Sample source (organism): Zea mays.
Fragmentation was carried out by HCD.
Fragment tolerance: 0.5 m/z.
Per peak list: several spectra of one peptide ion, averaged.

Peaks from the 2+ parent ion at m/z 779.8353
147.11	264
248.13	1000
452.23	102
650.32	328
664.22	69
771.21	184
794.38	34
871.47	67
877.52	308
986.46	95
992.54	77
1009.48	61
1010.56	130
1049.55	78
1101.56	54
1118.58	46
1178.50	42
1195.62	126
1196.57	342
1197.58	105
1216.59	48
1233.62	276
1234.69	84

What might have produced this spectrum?
1. QVDS(+79.97)GDVKTDADTK: almost certain

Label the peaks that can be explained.
147.11	y(1)+
248.13	y(2)+
650.32	y(6)+
664.22	b(6)-H2O+
771.21	precursor-H2O++
877.52	y(8)+
1010.56	b(9)+
1049.55	y(10)+
1118.58	y(11)-H3PO4+
1178.50	b(11)-H2O+
1196.57	b(11)+
1197.58	b(11)+ M+1
1216.59	y(11)+
1233.62	y(12)-H3PO4+
1234.69	y(12)-H3PO4+ M+1

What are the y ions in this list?
y1, y2, y6, y8, y10 and y11.

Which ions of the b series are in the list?
b9 and b11.